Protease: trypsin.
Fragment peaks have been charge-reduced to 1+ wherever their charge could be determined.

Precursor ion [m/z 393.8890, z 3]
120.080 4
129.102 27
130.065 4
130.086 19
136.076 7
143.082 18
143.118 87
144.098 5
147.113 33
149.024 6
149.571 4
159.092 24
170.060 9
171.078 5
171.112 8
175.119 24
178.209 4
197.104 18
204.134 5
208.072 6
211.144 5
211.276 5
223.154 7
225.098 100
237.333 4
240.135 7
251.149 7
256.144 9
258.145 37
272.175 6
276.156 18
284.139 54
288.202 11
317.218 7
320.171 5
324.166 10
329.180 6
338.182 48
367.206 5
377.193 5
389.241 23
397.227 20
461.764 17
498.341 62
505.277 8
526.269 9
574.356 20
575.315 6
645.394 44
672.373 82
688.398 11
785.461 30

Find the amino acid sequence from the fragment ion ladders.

The precursor m/z of 393.8890 at charge 3+ translates to a neutral mass of 1178.645 Da.

In the y series, reading runs from the C-terminus and begins at water plus a proton (19.018):
y1 147.113: +128.095 = K
y2 276.156: +129.043 = E
y3 389.241: +113.085 = L/I
y4 575.315: +186.074 = W
y5 672.373: +97.058 = P
y6 785.461: +113.088 = L/I
Step from the final y ion to the whole peptide (MH+): 394.19 = an unassigned stretch

b fragments, read from the N-terminus, starting with one proton (1.007):
b2 171.112: +170.105 = possibly A + V, or G + L/I (order not shown)
b3 258.145: +87.033 = S

Joining the ladders at b 258.145 and y 785.461: 137.05 = H

So far the sequence reads [gap 170.105]SHLPWLEK, with masses in place of the unread parts. L is written for L/I.

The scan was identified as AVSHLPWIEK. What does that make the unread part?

170.105 Da is AV, whose residues add up to 170.106.
The peptide's calculated mass is 1178.645 Da.

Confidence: 99%
Annotation: 147.11 (y1), 276.16 (y2), 389.24 (y3), 575.32 (y4), 672.37 (y5), 785.46 (y6), 461.76 (y7 2+), 505.28 (y8 2+), 171.11 (b2), 258.15 (b3), 129.10 (y1-H2O), 130.09 (y1-NH3), 240.14 (b3-H2O), 377.19 (b4-H2O), 143.12 (a2), 197.10 (internal-SH-CO), 211.14 (internal-LP), 223.15 (internal-HL-CO), 225.10 (internal-SH), 251.15 (internal-HL), 256.14 (internal-PW-CO), 284.14 (internal-PW), 320.17 (internal-SHL-H2O), 324.17 (internal-VSH), 338.18 (internal-SHL), 397.23 (internal-LPW), 526.27 (internal-PWIE), 159.09 (imm. W)